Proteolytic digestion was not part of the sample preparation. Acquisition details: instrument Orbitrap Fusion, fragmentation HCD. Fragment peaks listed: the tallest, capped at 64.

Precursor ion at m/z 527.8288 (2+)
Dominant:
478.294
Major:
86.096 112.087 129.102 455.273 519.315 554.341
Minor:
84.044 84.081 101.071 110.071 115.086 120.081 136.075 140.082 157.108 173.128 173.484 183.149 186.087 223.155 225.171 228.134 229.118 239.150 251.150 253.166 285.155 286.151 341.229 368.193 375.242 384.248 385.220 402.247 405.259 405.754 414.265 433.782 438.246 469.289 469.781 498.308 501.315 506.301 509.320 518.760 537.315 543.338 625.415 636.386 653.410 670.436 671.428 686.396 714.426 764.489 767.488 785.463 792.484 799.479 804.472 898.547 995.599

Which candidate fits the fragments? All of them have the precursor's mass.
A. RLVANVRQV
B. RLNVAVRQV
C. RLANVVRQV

Select C (RLANVVRQV). A count of matched b and y ions gives 9 for A, 9 for B and 11 for C.

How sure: 0.99
Peak annotations:
mz,ion
402.247,y3
501.315,y4
714.426,y6
785.463,y7
898.547,y8
341.229,b3
455.273,b4
554.341,b5
653.410,b6
405.259,b7++
469.289,b8++
228.134,y2-H2O
229.118,y2-NH3
385.220,y3-NH3
253.166,b2-NH3
438.246,b4-NH3
537.315,b5-NH3
636.386,b6-NH3
792.484,b7-NH3
625.415,a6
519.315,precursor-NH3++
285.155,internal ANV
84.044,Imm-Q-NH3
86.096,Imm-L/I
101.071,Imm-Q
112.087,Imm-R-NH3